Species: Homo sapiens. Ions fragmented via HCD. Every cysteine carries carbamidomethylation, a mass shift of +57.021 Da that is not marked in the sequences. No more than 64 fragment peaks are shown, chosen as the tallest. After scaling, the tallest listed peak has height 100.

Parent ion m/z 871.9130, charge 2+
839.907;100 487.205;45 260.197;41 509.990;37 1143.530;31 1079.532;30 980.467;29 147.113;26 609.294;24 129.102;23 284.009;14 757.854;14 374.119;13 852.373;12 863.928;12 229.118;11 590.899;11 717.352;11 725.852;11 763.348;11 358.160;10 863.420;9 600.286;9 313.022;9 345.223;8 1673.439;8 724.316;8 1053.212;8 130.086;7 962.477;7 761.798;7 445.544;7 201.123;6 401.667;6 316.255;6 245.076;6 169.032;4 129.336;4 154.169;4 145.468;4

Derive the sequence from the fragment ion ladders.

With m/z 871.9130 and charge 2+, the precursor has a neutral mass of 1741.811 Da.

With water plus a proton (19.018) as the starting point, the y ladder from the C-terminus reads:
y1 147.113: +128.095 = K
y2 260.197: +113.084 = L/I
y? 609.294: +349.097 = an unassigned stretch
y? 724.316: +115.022 = D
y? 852.373: +128.057 = Q
y? 980.467: +128.094 = K
y? 1143.530: +163.063 = Y
From the final y ion to the full peptide (MH+): 599.29 = an unassigned stretch

From a start of one proton (1.007), the b ions read from the N-terminal end:
b2 229.118: +228.111 = a gap that fits D + L/I, or E + V, or M + P (order open)
b3 358.160: +129.042 = E
b4 487.205: +129.045 = E
b5 600.286: +113.081 = L/I
b6 763.348: +163.062 = Y

Together the steps give [gap 228.111]EELYKQD[gap 349.097]LK, with each open stretch written as its mass. I and L are not distinguished.

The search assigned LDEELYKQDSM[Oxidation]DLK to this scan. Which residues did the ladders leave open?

LD accounts for the 228.111 gap (calc. 228.111).
SM[Oxidation]D accounts for the 349.097 gap (calc. 349.094).
Whole peptide: calculated 1741.808 Da, measured 1741.811.

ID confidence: 0.99
What each peak is: y1-H2O = 129.102, y1-NH3 = 130.086, y1 = 147.113, a2 = 201.123, b2 = 229.118, internal DE = 245.076, y2 = 260.197, b3 = 358.160, internal DEE = 374.119, b4 = 487.205, b5 = 600.286, y5 = 609.294, y6 = 724.316, y12-CH4SO++ = 725.852, y12++ = 757.854, b6 = 763.348, prec-CH4SO++ = 839.907, y7 = 852.373, y8 = 980.467, y9-CH4SO = 1079.532, y9 = 1143.530